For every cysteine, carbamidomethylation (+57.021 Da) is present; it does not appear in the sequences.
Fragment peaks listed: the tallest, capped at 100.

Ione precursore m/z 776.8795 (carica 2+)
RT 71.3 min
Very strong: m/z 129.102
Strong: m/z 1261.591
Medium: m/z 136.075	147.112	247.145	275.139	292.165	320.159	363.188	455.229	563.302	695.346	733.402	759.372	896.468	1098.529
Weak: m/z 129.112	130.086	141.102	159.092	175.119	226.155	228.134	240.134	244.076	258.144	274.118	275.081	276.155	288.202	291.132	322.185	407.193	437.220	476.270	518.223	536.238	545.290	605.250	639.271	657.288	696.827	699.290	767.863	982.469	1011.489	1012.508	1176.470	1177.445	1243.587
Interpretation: YKYSDYGISLSEK
Chance of being right: 99%
Calculated monoisotopic mass: 1551.7457 Da | Error: -0.8 ppm | Matched intensity: 84% | Source protein: Voltage-dependent anion-selective channel protein 2 (NEMVEDRAFT_v1g194326, A7SWS9) | Species: Nematostella vectensis | Precursor neutral mass: 1551.744 Da | Order not fixed by the main ion series: G7-I8
Fragment annotation: y1-H2O = 129.102; y1-NH3 = 130.086; immonium Y = 136.075; y1 = 147.112; y2-H2O = 258.144; b2-NH3 = 275.139; y2 = 276.155; b2 = 292.165; y3 = 363.188; b3-H2O = 437.220; b3 = 455.229; y4 = 476.270; y5-H2O = 545.290; y5 = 563.302; b5-H2O = 639.271; b5 = 657.288; y12++ = 695.346; y7 = 733.402; y8 = 896.468; y9 = 1011.489; y10 = 1098.529; y11-H2O = 1243.587; y11 = 1261.591

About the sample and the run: Source species: Nematostella vectensis. Peptides were generated by digestion with trypsin. Spectra were acquired by HCD fragmentation; the instrument was Q Exactive.